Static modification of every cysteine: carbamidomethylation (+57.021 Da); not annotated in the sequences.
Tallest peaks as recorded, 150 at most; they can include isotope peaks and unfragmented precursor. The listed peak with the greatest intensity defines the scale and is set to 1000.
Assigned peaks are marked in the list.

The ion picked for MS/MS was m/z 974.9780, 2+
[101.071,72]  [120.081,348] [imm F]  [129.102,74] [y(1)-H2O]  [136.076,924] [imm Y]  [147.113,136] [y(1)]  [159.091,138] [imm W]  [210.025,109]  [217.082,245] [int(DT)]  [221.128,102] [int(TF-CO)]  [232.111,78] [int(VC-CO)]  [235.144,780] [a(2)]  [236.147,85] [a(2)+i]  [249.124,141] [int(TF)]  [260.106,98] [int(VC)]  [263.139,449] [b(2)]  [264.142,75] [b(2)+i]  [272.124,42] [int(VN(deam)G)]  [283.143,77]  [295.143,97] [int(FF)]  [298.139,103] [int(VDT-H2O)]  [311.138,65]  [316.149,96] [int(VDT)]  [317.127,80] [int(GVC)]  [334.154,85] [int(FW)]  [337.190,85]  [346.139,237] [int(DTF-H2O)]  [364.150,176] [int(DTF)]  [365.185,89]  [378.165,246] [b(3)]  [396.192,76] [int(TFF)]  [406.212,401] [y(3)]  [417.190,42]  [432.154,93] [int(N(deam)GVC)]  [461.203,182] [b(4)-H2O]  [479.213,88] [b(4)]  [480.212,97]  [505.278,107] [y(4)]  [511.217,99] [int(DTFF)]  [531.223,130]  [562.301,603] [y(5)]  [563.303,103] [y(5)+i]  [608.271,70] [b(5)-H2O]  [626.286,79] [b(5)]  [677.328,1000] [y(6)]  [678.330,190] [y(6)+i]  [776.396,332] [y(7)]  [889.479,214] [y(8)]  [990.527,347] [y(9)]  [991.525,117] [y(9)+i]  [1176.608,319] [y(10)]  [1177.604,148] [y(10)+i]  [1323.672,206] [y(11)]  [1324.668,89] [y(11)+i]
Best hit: YVDTFFWTLVN(deam)GVCVK
Estimated confidence: secure, 99%
Other possibilities: none
Modifications: deamidation on N11 | Elemental formula: C93H133N19O25S | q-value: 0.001 | Source protein: GON domain-containing protein (A0A1I8G1P9) | Residues: 2075-2090 | Taxon: Macrostomum lignano | Order not fixed by the main ion series: Y1-V2, C14-V15

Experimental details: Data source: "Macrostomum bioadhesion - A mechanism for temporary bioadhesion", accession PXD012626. Species of origin: Macrostomum lignano. Digestion protease: trypsin. For these measurements the instrument was Q Exactive and fragmentation was done by HCD.